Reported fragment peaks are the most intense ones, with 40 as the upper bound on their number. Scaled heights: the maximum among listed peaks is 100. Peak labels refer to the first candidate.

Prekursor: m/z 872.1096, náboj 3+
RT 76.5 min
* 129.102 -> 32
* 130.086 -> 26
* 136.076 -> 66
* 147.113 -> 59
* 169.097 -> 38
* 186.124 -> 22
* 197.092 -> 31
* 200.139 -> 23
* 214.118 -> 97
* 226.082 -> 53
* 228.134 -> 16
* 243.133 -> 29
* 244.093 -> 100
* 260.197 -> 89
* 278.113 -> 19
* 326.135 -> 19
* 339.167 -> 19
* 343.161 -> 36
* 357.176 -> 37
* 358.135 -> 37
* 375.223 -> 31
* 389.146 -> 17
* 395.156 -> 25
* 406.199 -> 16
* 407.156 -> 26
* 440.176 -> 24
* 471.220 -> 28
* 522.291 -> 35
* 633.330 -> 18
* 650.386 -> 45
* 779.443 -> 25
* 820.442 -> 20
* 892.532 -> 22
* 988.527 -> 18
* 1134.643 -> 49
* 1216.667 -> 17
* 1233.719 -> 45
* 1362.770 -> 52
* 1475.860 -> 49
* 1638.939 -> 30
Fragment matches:
147.113  y1
260.197  y2
375.223  y3
522.291  y4
650.386  y5
214.118  b2
343.161  b3
129.102  y1-H2O
130.086  y1-NH3
1216.667  y10-NH3
197.092  b2-NH3
326.135  b3-NH3
440.176  b4-NH3
186.124  a2
200.139  int. NL-CO
226.082  int. NE-H2O
228.134  int. NL
243.133  int. LE
244.093  int. NE
278.113  int. NY
339.167  int. ENL-H2O
357.176  int. ENL
358.135  int. NEN
389.146  int. ENY-H2O
406.199  int. YLE
407.156  int. ENY
471.220  int. NENL
136.076  imm Y
Assignment: VNENLENYYLEVNQLEKFDIK, good
Mods: none | Precursor error: +4.1 ppm | Matched intensity: 73% | Protein's organism: Homo sapiens

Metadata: Organism(s): Homo sapiens. Experimental condition: clinical group: histologically normal; time: fetal; material: gut; extract: basic reversed-phase peptide fractionation; method: basic reversed-phase fractionation, LTQ Orbitrap Elite; fraction: 24. The data were collected using HCD fragmentation.